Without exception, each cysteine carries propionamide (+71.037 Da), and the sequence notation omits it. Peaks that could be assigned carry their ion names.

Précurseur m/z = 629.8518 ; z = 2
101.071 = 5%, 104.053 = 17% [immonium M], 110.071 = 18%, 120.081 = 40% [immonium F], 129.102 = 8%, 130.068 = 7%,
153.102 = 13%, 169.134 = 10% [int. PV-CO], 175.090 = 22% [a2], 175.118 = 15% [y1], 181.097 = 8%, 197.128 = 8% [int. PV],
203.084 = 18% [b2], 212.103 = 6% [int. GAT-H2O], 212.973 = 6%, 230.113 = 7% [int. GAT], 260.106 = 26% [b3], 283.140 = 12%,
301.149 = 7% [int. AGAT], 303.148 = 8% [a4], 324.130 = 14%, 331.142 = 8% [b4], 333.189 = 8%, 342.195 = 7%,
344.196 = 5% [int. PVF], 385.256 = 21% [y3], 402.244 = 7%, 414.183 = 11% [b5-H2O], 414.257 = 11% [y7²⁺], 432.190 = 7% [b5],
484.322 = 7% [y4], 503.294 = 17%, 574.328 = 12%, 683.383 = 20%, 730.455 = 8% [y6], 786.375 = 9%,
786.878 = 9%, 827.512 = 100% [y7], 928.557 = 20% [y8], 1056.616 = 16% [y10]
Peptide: MAGATPVFVPLR
Match confidence: confident
Molecular formula: C58H95N15O14S
Calculated mass: 1257.6904 Da
Precursor mass error: -1.0 ppm
Matched intensity: 69%
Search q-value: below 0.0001
Precursor neutral mass: 1257.689 Da
Stretches of unproven order: M1-A2, V7-F8, P10-L11

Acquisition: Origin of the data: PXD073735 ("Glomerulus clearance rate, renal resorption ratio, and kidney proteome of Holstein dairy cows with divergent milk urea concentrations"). Organism(s): Bos taurus. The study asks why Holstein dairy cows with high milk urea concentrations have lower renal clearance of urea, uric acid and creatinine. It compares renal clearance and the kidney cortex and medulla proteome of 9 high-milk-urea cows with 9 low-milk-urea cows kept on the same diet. Experimental condition: strain: German Holstein; material: kidney cortex and medulla; medium: total mixed ration, 15% crude protein. Digestion enzyme: trypsin. Spectra from Q Exactive HF.